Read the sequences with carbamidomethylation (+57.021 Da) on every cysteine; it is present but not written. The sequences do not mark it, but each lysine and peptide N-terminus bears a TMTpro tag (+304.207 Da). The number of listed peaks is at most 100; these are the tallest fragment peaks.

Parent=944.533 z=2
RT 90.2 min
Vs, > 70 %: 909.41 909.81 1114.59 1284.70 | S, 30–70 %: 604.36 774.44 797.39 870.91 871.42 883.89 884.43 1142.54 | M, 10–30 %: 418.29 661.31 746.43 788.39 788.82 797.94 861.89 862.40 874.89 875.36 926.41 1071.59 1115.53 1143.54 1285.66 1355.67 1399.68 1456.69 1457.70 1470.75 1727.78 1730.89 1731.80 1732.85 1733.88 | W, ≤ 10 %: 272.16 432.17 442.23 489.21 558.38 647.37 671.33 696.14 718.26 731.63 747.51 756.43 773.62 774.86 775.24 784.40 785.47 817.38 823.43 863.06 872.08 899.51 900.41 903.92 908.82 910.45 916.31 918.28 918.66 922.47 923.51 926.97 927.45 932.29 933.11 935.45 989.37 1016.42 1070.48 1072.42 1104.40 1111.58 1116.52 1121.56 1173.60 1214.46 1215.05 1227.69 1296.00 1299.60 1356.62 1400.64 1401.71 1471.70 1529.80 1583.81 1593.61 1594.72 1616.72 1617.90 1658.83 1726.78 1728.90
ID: LADGLPTGSGWAVLAR
Confidence: high, 99%
Monoisotopic mass: 1887.0539 Da
Bond coverage: 8 of 15
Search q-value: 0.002
Source protein: Cys-tRNA(Pro) deacylase YbaK (KY5_1678, A0A291Q5B6)
Location: 320-335
Precursor neutral mass: 1887.051 Da
Order not shown by the fragments: T7-G10, W11-V13, L14-R16
Fragment annotation: 418.29 is b1, 489.21 is b2, 604.36 is b3, 661.31 is b4, 746.43 is a5, 756.43 is b5-H2O, 774.44 is b5, 871.42 is b6, 899.51 is y9-NH3, 900.41 is y9-NH3 iso1, 1114.59 is y11, 1115.53 is y11 iso1, 1173.60 is b10, 1227.69 is y12, 1284.70 is y13, 1285.66 is y13 iso1, 1399.68 is y14, 1400.64 is y14 iso1, 1470.75 is y15, 1471.70 is y15 iso1, 1529.80 is b13

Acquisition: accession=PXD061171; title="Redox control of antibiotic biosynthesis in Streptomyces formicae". The biological source of the sample is Streptomyces formicae. The sample: material: whole-cell biomass; medium: SFM agar; time: 5 days growth. Protein digestion was performed with trypsin. Measured on Orbitrap Eclipse (CID). Fragments were measured at unit resolution, so match them within 0.5 m/z.